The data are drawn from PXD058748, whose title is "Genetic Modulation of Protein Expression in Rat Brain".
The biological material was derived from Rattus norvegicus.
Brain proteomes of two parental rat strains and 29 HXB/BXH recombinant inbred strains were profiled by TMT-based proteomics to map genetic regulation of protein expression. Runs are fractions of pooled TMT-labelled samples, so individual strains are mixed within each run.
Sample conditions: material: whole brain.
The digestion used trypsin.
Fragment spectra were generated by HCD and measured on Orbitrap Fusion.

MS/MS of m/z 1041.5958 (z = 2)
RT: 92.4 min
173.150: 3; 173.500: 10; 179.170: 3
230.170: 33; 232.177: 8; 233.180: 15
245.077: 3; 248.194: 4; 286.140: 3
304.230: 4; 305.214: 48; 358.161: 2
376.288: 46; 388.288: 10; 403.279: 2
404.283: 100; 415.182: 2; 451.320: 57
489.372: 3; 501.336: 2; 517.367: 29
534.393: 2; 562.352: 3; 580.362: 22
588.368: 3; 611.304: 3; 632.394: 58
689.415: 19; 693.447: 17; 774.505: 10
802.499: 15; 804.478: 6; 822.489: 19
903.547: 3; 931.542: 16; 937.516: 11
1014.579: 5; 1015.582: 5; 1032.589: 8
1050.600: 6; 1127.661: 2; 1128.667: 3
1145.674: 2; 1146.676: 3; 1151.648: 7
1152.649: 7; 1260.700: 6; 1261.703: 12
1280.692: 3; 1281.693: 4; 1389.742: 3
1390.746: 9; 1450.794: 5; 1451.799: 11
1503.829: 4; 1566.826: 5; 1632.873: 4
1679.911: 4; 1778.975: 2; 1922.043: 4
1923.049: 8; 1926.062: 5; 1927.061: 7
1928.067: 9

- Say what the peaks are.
  451.320 [y1 +K[TMTpro]], 580.362 [y2 +E], 693.447 [y3 +L], 822.489 [y4 +E], 937.516 [y5 +D], 1050.600 [y6 +L], 1151.648 [y7 +T], 1280.692 [y8 +E], 1450.794 [y10 +GL], 404.283 [b1 +[TMTpro]-V], 517.367 [b2 +I], 632.394 [b3 +D], 689.415 [b4 +G], 802.499 [b5 +L], 931.542 [b6 +E], 1032.589 [b7 +T], 1145.674 [b8 +L], 1260.700 [b9 +D], 1389.742 [b10 +E], 562.352 [y2-H2O], 804.478 [y4-H2O], 1014.579 [b7-H2O], 1127.661 [b8-H2O], 376.288 [a1], 489.372 [a2], 774.505 [a5], 903.547 [a6], 245.077 [internal DE], 286.140 [internal IDG], 358.161 [internal LDE], 415.182 [internal DGLE], 305.214 [intact tag], 1015.582 [b7-H2O 13C], 1128.667 [b8-H2O 13C], 1146.676 [b8 13C], 1152.649 [y7 13C], 1281.693 [y8 13C]

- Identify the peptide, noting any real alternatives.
  [TMTpro]-VIDGLETLDELEK[TMTpro]
Posterior probability: 99%

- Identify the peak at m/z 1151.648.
  m/z: 1151.648 | Ion: y7 | Description: the last 7 residues (TLDELEK), charge 1+

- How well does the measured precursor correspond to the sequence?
  The calculated m/z equals 1041.5949; accordingly, the error equals +0.8 ppm.

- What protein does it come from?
  Peptidyl-prolyl cis-trans isomerase-like 3 (Ppil3, Q812D3), residues 121 to 133.

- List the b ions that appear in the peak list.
  b1, b2, b3, b4, b5, b6, b7, b8, b9 and b10.